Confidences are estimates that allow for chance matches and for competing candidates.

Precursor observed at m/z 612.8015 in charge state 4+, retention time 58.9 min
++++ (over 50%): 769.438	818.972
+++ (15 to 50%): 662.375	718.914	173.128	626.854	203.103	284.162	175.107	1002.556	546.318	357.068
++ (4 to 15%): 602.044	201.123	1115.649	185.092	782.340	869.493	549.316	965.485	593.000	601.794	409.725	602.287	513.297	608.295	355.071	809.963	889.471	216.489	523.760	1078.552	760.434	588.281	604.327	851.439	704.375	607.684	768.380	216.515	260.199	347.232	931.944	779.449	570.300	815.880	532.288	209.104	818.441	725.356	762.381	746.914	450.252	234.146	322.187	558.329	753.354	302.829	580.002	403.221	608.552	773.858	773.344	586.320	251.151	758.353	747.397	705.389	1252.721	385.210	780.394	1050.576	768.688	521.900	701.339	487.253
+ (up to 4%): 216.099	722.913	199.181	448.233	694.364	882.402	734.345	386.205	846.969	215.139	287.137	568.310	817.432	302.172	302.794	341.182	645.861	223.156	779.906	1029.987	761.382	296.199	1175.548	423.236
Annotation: y7 818.441 | y7^2 409.725 | y13^2 782.340 | y13^3 521.900 | y15^2 882.402 | y16^2 931.944 | b2 201.123 | b3 302.172 | b5 487.253 | b6 586.320 | y13-18^2 773.344 | b3-18 284.162 | b6-18 568.310 | a2 173.128 | a6 558.329 | parent-18^4 608.295 | parent-17^4 608.552
Candidates:
1) TVTNAVVTVPAYFNDSQRQATK and a calcium ion in place of two protons (+37.947 Da), position not fixed by the fragments, toss-up, 40%
Observed mass: 2447.177 Da

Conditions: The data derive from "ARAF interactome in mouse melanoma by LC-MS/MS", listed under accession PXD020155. The sample was prepared from Mus musculus. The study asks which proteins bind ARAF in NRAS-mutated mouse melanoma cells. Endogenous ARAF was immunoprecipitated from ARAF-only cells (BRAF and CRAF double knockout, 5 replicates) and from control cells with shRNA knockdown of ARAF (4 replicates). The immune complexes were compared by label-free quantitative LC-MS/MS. Experimental condition: strain: NRAS-mutated mouse melanoma cells; material: cultured melanoma cells; medium: HAM F-12 with 10% fetal bovine serum; extract: anti-ARAF immunoprecipitation, on-bead tryptic digest. The peptides result from digestion with trypsin. Mass spectrometer Q Exactive HF-X, fragmentation HCD.